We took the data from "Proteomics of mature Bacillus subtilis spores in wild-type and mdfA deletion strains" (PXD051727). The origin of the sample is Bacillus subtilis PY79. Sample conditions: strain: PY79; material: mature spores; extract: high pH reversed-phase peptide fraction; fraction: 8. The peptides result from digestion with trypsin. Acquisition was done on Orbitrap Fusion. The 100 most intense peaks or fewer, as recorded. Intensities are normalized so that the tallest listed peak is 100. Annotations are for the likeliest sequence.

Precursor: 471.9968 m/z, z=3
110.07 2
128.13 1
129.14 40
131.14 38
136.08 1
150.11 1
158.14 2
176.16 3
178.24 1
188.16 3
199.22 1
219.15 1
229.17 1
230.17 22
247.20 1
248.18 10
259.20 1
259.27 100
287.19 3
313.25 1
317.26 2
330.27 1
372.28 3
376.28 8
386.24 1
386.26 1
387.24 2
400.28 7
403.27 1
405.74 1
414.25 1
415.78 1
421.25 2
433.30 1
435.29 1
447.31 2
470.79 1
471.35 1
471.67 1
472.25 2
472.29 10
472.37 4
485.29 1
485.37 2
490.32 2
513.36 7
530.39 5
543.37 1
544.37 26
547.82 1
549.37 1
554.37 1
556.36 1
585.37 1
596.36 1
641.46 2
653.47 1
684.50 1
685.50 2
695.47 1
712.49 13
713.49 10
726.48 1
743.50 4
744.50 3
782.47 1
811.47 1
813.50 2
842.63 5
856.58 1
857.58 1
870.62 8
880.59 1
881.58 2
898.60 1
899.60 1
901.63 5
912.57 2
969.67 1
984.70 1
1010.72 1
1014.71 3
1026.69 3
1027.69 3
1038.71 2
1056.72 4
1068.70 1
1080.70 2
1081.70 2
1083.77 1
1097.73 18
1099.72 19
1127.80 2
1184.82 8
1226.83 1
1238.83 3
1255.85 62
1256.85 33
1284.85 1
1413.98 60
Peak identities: 128.13 is reporter | 129.14 is reporter | 131.14 is reporter | 230.17 is whole tag | 259.20 is a1 | 287.19 is b1 | 372.28 is a2 | 376.28 is y1 | 400.28 is b2 | 447.31 is y2 | 485.37 is a3 | 513.36 is b3 | 544.37 is y3 | 842.63 is a4 | 870.62 is b4 | 901.63 is y4 | 1010.72 is a6 | 1014.71 is y5 | 1038.71 is b6 | 1127.80 is y6 | 1413.98 is p
Peptide: (tmt)-GLLK(tmt)PAK(tmt)
Confidence in the match: near certain
Not ruled out: n/a
Chemical formula: C58[13C]12H123N12[15N]3O14; Calculated mass: 1412.9688 Da; Error: -0.1 ppm; Share of listed intensity explained: 39%; Bond coverage: 6 of 6; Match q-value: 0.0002; Protein: tRNA pseudouridine synthase B (truB, P32732); Location: 295-301; Neutral mass: 1412.969 Da